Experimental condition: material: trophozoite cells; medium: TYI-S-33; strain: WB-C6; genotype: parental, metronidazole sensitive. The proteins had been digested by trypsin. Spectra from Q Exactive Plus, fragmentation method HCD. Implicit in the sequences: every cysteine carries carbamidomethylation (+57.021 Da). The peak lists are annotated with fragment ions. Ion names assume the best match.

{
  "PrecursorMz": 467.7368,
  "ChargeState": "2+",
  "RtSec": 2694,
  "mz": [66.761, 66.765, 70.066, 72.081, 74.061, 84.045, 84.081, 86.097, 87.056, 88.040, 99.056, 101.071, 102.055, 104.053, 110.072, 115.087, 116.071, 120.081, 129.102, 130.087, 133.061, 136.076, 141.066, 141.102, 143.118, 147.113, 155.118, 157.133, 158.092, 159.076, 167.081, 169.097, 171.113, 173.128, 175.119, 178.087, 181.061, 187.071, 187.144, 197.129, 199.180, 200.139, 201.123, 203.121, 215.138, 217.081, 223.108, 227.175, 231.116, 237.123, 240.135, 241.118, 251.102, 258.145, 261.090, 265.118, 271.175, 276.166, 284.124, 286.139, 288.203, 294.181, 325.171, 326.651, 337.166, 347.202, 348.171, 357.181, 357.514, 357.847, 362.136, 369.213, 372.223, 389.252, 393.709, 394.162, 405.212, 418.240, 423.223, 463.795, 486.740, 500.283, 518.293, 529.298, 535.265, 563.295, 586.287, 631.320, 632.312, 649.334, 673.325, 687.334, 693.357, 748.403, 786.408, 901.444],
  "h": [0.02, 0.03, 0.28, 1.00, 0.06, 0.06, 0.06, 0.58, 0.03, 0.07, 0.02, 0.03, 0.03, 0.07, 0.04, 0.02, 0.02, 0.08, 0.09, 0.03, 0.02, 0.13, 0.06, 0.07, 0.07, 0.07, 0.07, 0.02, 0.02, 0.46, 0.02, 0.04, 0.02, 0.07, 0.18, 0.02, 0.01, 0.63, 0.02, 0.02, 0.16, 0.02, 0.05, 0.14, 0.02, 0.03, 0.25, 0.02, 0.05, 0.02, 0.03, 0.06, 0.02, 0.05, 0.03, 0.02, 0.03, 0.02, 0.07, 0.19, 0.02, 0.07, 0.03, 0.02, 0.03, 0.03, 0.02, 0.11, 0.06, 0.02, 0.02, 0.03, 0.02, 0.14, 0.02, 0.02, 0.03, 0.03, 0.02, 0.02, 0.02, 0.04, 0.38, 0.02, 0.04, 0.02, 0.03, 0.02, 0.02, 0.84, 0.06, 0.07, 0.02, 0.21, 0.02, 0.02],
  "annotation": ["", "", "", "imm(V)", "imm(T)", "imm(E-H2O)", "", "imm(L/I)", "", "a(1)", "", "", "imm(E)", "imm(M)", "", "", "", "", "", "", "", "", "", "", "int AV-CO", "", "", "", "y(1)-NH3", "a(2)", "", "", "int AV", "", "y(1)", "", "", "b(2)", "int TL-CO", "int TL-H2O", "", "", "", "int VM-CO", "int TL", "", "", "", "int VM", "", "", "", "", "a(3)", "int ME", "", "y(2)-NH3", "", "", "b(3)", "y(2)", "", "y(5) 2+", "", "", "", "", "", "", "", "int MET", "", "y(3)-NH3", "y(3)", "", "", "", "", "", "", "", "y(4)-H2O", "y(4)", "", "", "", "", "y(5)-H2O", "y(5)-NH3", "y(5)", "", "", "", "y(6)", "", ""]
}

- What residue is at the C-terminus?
  Arginine, R.

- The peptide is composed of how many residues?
  It contains 8 residues.

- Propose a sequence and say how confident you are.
  * DAVMETLR	99%

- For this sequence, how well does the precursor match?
  Calculated m/z 467.7368 implies an error of +0.1 ppm.

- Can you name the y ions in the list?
  y1, y2, y3, y4, y5 and y6.

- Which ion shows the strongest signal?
  You are looking at imm(V) at m/z 72.081, which corresponds to the immonium ion of valine.

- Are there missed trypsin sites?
  None were missed.